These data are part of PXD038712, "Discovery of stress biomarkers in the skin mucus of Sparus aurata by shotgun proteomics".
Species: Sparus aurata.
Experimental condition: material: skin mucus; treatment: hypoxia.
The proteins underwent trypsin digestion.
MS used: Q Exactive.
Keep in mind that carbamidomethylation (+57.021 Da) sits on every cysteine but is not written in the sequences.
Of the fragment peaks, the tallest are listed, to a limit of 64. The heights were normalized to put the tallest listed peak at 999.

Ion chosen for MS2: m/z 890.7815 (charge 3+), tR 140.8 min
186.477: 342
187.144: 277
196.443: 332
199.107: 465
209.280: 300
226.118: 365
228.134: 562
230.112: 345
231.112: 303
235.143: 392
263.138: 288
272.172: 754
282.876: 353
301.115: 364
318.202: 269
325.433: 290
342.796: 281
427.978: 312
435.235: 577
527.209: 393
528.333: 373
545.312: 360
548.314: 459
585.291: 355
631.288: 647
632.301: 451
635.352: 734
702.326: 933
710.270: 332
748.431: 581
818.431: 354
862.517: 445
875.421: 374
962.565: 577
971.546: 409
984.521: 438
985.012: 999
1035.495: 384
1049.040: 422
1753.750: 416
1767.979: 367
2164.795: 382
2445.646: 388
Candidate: VYVQMNSNVPEGQDFTLLSLYPR
Confidence: high
Calculated mass: 2669.3159 Da
Cleavages seen: 8 of 22
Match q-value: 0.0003
Protein's organism: Sparus aurata
Order not shown by the fragments: V1-Y2, V3-V9, P10-F15, T16-L17, P22-R23
Explained peaks:
- 235.143: a2
- 263.138: b2
- 272.172: y2
- 301.115: int. GQD
- 435.235: y3
- 527.209: int. PEGQD
- 548.314: y4
- 635.352: y5
- 748.431: y6
- 818.431: y14^2+
- 962.565: y8
- 1035.495: b9